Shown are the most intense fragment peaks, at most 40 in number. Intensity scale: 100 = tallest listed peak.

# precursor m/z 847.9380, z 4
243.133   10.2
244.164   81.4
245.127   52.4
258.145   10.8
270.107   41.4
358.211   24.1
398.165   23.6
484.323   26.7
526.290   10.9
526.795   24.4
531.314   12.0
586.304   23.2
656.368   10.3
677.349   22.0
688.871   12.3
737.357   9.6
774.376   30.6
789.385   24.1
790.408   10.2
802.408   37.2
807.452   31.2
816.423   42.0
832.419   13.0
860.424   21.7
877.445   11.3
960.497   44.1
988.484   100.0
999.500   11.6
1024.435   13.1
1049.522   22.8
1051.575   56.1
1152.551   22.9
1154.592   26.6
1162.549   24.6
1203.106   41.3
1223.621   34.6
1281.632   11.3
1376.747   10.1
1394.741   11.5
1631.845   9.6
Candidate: AVPFLPRPINLDGSSPGDQGFD[Carbamidomethyl]PFYLSSIPK 30%
Observed mass: 3387.723 Da
Annotated peaks:
m/z 244.164: y2+
m/z 1051.575: y9+
m/z 270.107: internal-PGD
m/z 1223.621: y10+
m/z 807.452: y7+
m/z 358.211: internal-PFL
m/z 398.165: internal-PGDQ
m/z 531.314: y5+
m/z 526.290: y9++

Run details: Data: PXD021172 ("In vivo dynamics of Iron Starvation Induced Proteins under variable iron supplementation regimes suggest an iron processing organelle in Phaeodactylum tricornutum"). Material from Phaeodactylum tricornutum was analysed. The sample: material: cells. The protein sample was treated with trypsin for digestion. The instrument was Q Exactive Plus.